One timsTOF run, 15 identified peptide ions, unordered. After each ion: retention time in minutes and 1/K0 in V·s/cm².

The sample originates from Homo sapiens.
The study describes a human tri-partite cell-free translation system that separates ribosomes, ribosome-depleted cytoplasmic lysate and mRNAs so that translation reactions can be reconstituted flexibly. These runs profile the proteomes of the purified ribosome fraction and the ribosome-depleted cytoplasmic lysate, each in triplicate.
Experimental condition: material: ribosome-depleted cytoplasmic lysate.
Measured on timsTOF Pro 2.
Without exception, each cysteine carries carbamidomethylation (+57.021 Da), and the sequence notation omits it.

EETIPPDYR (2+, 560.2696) RT 36.4 min; 1/K0 = 0.849
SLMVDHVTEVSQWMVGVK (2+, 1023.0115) RT 88.8 min; 1/K0 = 1.174
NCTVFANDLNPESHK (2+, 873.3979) RT 47.6 min; 1/K0 = 1.103
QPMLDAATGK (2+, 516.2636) RT 31.9 min; 1/K0 = 0.824
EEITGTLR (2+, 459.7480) RT 30.4 min; 1/K0 = 0.797
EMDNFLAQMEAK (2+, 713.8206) RT 77.6 min; 1/K0 = 0.983
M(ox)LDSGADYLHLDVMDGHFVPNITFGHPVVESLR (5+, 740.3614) RT 99.8 min; 1/K0 = 0.978
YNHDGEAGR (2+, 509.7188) RT 8.2 min; 1/K0 = 0.806
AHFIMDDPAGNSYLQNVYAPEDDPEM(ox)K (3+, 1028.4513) RT 78.8 min; 1/K0 = 1.026
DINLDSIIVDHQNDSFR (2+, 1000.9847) RT 84.7 min; 1/K0 = 1.184
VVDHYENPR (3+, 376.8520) RT 13.1 min; 1/K0 = 0.720
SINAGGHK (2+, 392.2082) RT 4.0 min; 1/K0 = 0.734
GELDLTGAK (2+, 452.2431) RT 36.5 min; 1/K0 = 0.787
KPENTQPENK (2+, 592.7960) RT 6.5 min; 1/K0 = 0.841
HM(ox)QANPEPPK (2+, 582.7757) RT 9.6 min; 1/K0 = 0.858